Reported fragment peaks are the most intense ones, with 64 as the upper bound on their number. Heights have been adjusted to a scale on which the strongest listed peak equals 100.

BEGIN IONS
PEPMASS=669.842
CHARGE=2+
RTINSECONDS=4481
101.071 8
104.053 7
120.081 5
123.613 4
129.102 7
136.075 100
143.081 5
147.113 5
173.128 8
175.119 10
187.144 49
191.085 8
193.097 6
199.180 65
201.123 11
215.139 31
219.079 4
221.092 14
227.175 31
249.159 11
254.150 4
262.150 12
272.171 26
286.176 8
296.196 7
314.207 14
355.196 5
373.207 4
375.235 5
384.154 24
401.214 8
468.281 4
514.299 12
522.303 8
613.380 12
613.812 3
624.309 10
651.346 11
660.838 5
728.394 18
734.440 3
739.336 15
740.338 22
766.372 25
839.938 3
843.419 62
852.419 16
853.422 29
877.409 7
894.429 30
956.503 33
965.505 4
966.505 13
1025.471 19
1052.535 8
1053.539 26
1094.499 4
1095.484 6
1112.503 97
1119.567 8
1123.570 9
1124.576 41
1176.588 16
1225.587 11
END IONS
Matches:
  ILSMQDEFISR, probability 0.99
Calculated monoisotopic mass: 1337.6649 Da | Matched intensity: 35% | Protein match: Uncharacterized protein (DW712_01725, A0A3E4KU06) | Residues: 44-54 | Measured neutral mass: 1337.669 Da
Fragment ions: 101.071 [immonium Q], 104.053 [immonium M], 120.081 [immonium F], 175.119 [y1], 199.180 [a2], 227.175 [b2], 262.150 [y2], 296.196 [b3-H2O], 314.207 [b3], 375.235 [y3], 522.303 [y4], 651.346 [y5], 660.838 [p-H2O^2], 766.372 [y6], 877.409 [y7-NH3], 894.429 [y7], 1025.471 [y8], 1094.499 [y9-H2O], 1095.484 [y9-NH3], 1112.503 [y9], 1225.587 [y10]
Further peaks fit a co-eluting peptide: YGYIDDVIEPR (2+, m/z 670.33): 221.092 [b2], 272.171 [y2], 384.154 [b3], 401.214 [y3], 514.299 [y4], 728.394 [y6], 843.419 [y7], 956.503 [y8], 1119.567 [y9], 1176.588 [y10]

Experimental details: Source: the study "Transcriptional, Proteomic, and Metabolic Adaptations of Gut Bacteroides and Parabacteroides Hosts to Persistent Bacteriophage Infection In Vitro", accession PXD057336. Digestion was done with trypsin. The instrument in this experiment was Orbitrap Exploris 480; ions were fragmented by HCD.